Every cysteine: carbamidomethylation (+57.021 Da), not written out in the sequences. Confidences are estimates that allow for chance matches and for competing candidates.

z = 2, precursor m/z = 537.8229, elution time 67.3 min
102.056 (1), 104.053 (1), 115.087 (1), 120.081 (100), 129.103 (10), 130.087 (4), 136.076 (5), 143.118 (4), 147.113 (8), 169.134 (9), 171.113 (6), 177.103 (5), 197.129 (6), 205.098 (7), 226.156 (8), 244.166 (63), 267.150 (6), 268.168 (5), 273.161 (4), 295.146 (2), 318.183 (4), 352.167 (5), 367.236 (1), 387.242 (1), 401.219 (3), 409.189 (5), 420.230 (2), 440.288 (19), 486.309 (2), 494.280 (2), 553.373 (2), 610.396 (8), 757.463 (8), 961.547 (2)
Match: LGFFGIPVPK (high, 99%)
PTMs: none
Chemical formula: C55H83N11O11
Monoisotopic mass: 1073.6274 Da
Mass error: +3.6 ppm
Matched intensity: 93%
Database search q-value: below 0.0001
Order taken from the database: P7-V8
Peak identities:
m/z 120.08: F immonium
m/z 129.10: y1-H2O+
m/z 130.09: y1-NH3+
m/z 143.12: a2+
m/z 147.11: y1+
m/z 169.13: internal PV-CO
m/z 171.11: b2+
m/z 177.10: internal GF-CO
m/z 197.13: internal PV
m/z 205.10: internal GF
m/z 226.16: y2-H2O+
m/z 244.17: y2+
m/z 267.15: internal FF-CO
m/z 268.17: internal GIP
m/z 295.15: internal FF
m/z 318.18: b3+
m/z 352.17: internal GFF
m/z 367.24: internal GIPV
m/z 409.19: internal GFFG
m/z 440.29: y4+
m/z 553.37: y5+
m/z 610.40: y6+
m/z 757.46: y7+
m/z 961.55: y9+

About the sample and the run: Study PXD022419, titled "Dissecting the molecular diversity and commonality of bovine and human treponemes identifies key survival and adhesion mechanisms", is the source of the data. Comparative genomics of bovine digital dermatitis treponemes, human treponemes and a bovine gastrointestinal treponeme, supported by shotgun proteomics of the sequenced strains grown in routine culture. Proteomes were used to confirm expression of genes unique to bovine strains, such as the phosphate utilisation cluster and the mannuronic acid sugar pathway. Recorded for this sample: material: cell pellet. Digestion of the proteins employed trypsin. Recorded on Q Exactive.